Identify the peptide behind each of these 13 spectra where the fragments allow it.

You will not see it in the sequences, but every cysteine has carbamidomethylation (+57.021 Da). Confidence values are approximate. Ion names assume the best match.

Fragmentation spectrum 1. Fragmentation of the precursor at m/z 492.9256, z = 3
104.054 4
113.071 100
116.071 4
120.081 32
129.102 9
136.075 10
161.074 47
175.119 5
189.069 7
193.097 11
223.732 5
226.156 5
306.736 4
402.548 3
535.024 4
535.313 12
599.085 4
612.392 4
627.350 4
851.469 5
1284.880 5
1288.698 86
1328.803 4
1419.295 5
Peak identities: {"175.119": "y1 +R", "1288.698": "y11", "189.069": "b2 +GM", "851.469": "y7-17", "161.074": "a2", "104.054": "M immonium", "136.075": "Y immonium"}
Proposed peptide: GMGYTVTERPIPR
Posterior probability: 0.60

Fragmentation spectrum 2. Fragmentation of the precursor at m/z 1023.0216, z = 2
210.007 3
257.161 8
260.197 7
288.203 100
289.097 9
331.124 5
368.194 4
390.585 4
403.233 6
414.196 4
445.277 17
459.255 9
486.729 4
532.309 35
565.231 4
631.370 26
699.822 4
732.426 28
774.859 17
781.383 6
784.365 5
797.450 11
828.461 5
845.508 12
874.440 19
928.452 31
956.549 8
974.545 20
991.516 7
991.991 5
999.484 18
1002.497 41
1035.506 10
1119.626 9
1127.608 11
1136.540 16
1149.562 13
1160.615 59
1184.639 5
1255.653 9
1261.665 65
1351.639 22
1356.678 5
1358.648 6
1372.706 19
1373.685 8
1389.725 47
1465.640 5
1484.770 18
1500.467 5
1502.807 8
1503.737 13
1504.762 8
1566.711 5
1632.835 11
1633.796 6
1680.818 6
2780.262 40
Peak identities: {"288.203": "y2 +LR", "828.461": "y6", "991.516": "y7 +Y", "1255.653": "y9 +TY", "1356.678": "y10 +T", "1503.737": "y11 +F", "874.440": "b9-17"}
Proposed peptide: KGVGAEFTTYYYYTILR
Posterior probability: 0.90
Cleavages seen: 6 of 16

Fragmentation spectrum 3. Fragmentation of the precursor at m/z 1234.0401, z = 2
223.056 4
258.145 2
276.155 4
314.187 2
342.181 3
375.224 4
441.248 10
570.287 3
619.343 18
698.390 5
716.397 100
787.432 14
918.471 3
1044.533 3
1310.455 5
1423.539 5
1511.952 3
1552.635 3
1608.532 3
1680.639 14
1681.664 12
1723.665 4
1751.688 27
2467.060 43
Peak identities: {"276.155": "y2 +EK", "375.224": "y3 +V", "619.343": "y5 +PF", "716.397": "y6 +P", "787.432": "y7 +A", "1044.533": "y9 +QE", "1310.455": "b10", "1423.539": "b11 +I", "1680.639": "b13 +QE", "1751.688": "b14 +A", "258.145": "y2-18", "698.390": "y6-18", "2467.060": "p", "342.181": "PPF internal", "441.248": "PPFV internal", "570.287": "PPFVE internal"}
Proposed peptide: MTSEECQFCHIQEAPPFVEK
Posterior probability: 0.90
Cleavages seen: 7 of 19

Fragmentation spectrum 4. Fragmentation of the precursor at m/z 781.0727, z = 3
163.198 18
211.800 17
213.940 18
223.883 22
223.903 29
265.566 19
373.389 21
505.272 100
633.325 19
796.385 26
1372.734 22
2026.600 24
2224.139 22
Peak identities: {"505.272": "y5", "633.325": "y6 +Q", "796.385": "y7 +Y"}
Proposed peptide: GSIEEVTFKLLEQAYQSVSGR
Posterior probability: 0.60

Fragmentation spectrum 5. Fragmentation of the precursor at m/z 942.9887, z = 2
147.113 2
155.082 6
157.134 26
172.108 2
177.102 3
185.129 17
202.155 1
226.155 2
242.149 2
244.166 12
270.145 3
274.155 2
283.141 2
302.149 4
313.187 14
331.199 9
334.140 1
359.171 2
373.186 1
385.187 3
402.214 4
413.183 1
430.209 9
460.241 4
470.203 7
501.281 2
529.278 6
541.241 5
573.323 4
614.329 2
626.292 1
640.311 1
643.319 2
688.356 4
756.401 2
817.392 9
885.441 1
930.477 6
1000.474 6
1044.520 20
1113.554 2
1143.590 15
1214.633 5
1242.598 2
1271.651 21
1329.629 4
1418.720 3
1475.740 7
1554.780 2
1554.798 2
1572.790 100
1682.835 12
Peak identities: {"147.113": "y1 +K", "244.166": "y2 +P", "331.199": "y3 +S", "460.241": "y4 +E", "573.323": "y5 +I", "688.356": "y6 +D", "817.392": "y7 +E", "930.477": "y8 +I", "1044.520": "y9 +N", "1143.590": "y10 +V", "1214.633": "y11 +A", "1271.651": "y12 +G", "1418.720": "y13 +F", "1475.740": "y14 +G", "1572.790": "y15 +P", "185.129": "b2 +AI", "313.187": "b3 +Q", "614.329": "b6 +PGF", "1554.780": "b15", "226.155": "y2-18", "1682.835": "y16-18", "157.134": "a2", "155.082": "PG internal", "242.149": "IQ internal", "283.141": "QPG internal", "302.149": "PGF internal", "359.171": "PGFG internal", "430.209": "QPGF internal", "529.278": "PGFGAV internal"}
Proposed peptide: AIQPGFGAVNIEDIESPK
Posterior probability: 0.99
Cleavages seen: 16 of 17

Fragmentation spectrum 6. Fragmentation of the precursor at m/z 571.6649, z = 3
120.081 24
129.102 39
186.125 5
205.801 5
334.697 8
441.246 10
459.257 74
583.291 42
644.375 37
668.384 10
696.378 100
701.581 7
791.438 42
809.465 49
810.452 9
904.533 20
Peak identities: {"459.257": "y5", "644.375": "y7 +GK", "791.438": "y8 +F", "904.533": "y9 +L", "583.291": "b6", "696.378": "b7 +L", "809.465": "b8 +L", "129.102": "y1-18", "186.125": "y2-18", "441.246": "y5-18", "668.384": "a7", "120.081": "F immonium"}
Proposed peptide: GARPSNLLLFGKPGTGK
Posterior probability: 0.90
Cleavages seen: 6 of 16

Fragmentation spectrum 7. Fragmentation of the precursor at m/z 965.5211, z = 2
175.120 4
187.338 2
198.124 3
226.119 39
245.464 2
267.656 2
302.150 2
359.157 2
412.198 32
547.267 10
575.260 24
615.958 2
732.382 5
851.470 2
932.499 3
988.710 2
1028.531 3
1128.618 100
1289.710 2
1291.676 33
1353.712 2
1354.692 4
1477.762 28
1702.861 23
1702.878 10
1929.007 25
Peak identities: {"175.120": "y1 +R", "732.382": "y6", "932.499": "y8 +SI", "1128.618": "y10 +PV", "1291.676": "y11 +Y", "1477.762": "y12 +W", "1702.878": "y14 +PQ", "198.124": "PQ-28 internal", "226.119": "PQ internal", "412.198": "PQW internal", "575.260": "PQWY internal"}
Proposed peptide: KVPQWYPVSISGYHIR
Posterior probability: 0.90
Cleavages seen: 7 of 15

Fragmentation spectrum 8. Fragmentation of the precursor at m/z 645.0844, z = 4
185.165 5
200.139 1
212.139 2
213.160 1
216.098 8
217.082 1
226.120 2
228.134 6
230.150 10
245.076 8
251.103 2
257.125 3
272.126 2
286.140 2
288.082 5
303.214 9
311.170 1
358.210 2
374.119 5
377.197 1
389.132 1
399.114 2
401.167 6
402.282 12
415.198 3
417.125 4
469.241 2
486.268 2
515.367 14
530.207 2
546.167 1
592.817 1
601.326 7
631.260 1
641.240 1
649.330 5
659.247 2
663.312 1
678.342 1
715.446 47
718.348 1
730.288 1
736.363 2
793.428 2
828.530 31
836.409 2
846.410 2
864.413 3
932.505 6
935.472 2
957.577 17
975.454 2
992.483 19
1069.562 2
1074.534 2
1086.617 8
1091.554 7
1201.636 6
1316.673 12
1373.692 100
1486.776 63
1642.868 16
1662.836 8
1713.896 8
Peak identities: {"303.214": "y2 +KR", "402.282": "y3 +V", "515.367": "y4 +I", "715.446": "y6 +AE", "828.530": "y7 +L", "957.577": "y8 +E", "1086.617": "y9 +E", "1201.636": "y10 +D", "601.326": "y10^2", "1316.673": "y11 +D", "1373.692": "y12 +G", "1486.776": "y13 +L", "793.428": "y14^2 +V", "1642.868": "y15 +G", "1713.896": "y16 +A", "230.150": "b2 +TK", "358.210": "b3 +Q", "486.268": "b4 +Q", "649.330": "b5 +Y", "736.363": "b6 +S", "992.483": "b9 +QAG", "1091.554": "b10 +V", "592.817": "y10-17^2", "678.342": "y12-18^2", "212.139": "b2-18", "469.241": "b4-17", "718.348": "b6-18", "846.410": "b7-18", "975.454": "b9-17", "185.165": "VL-28 internal", "213.160": "VL internal", "216.098": "SQ internal", "217.082": "DE-28 internal", "228.134": "AGV internal", "245.076": "DE internal", "251.103": "YS internal", "257.125": "QQ internal", "286.140": "LGD internal", "288.082": "GDD internal", "374.119": "DEE internal", "401.167": "LGDD internal", "417.125": "GDDE internal"}
Proposed peptide: TKQQYSQAGVLGDDEELAEIVKR
Posterior probability: 0.99
Cleavages seen: 19 of 22

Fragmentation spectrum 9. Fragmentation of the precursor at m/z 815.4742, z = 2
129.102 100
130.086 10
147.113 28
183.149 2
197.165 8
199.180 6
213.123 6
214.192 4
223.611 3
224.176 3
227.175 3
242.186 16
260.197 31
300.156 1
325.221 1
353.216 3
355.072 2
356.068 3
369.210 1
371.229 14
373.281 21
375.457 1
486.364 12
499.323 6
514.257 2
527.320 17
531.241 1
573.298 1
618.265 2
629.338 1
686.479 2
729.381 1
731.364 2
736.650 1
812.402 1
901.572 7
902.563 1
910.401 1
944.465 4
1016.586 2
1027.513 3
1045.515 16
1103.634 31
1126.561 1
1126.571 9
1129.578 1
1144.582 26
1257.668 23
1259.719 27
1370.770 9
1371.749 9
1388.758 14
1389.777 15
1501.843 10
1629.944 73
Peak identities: {"147.113": "y1 +K", "260.197": "y2 +L", "373.281": "y3 +I", "486.364": "y4 +I", "686.479": "y6 +TV", "901.572": "y8 +TN", "1016.586": "y9 +D", "1103.634": "y10 +S", "1259.719": "y12 +GV", "1388.758": "y13 +E", "1501.843": "y14 +I", "242.186": "b2 +KI", "371.229": "b3 +E", "527.320": "b5 +GV", "729.381": "b7 +SD", "944.465": "b9 +TN", "1045.515": "b10 +T", "1144.582": "b11 +V", "1257.668": "b12 +I", "629.338": "b12^2", "129.102": "y1-18", "130.086": "y1-17", "1371.749": "y13-17", "224.176": "b2-18", "353.216": "b3-18", "1027.513": "b10-18", "514.257": "b10-18^2", "1126.571": "b11-18", "214.192": "a2", "499.323": "a5", "1629.944": "p", "199.180": "II-28 internal", "227.175": "II internal", "300.156": "IEG internal"}
Proposed peptide: KIEGVSDTNTVIILK
Posterior probability: 0.99
Cleavages seen: 12 of 14

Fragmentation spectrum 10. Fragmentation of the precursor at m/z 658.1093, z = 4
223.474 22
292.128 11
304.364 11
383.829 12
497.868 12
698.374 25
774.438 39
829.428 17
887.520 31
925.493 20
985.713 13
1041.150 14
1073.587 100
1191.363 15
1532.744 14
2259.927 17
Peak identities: {"774.438": "y6", "887.520": "y7 +I", "1073.587": "y8 +W", "829.428": "b7"}
Proposed peptide: IGITCRQPFLGALEWIQEEIKK
Posterior probability: 0.60

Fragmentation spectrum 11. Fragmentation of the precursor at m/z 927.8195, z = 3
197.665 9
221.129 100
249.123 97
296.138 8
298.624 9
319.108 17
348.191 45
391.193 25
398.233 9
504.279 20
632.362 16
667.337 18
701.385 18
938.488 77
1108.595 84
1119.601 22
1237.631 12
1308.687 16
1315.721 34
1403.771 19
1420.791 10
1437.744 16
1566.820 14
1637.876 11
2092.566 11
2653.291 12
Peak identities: {"391.193": "y3 +SER", "504.279": "y4 +I", "1119.601": "y10", "1315.721": "y12 +PV", "249.123": "b2 +TF", "348.191": "b3 +V", "221.129": "a2"}
Proposed peptide: TFVVSGIQNAQAYSPVASSEIKISER
Posterior probability: 0.90
Cleavages seen: 6 of 25

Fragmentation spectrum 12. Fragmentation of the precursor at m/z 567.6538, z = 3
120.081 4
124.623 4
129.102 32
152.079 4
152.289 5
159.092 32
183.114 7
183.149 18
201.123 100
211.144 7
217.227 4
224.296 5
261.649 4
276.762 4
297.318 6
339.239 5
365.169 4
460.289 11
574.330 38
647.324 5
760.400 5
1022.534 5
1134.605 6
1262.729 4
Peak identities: {"460.289": "y4", "574.330": "y5 +N", "760.400": "y6 +W", "1134.605": "y9 +INF", "201.123": "a2", "183.149": "LP-28 internal", "211.144": "LP internal", "339.239": "PLK internal", "120.081": "F immonium", "159.092": "W immonium"}
Proposed peptide: DLPLKINFWNTALR
Posterior probability: 0.90
Cleavages seen: 4 of 13

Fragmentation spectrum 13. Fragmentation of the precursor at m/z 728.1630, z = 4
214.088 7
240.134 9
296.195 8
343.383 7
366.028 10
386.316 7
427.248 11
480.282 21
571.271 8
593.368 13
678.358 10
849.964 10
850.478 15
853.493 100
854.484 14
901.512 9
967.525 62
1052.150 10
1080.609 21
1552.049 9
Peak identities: {"480.282": "y4", "593.368": "y5 +I", "853.493": "y7 +PY", "427.248": "y7^2", "967.525": "y8 +N", "1080.609": "y9 +L", "240.134": "b2-18", "849.964": "b15-18^2", "850.478": "b15-17^2"}
Proposed peptide: EKLESYIEKSPVLVTLLNPYIGYLK
Posterior probability: 0.60

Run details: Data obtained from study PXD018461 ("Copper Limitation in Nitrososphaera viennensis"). This one is from Nitrososphaera viennensis EN76. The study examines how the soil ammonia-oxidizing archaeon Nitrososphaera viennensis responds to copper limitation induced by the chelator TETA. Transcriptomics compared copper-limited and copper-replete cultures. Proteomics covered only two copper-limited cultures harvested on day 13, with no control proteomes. Proteolysis was carried out with trypsin. Spectrometer: Q Exactive Plus. Where isotope peaks gave a fragment's charge, it was converted to its singly charged m/z.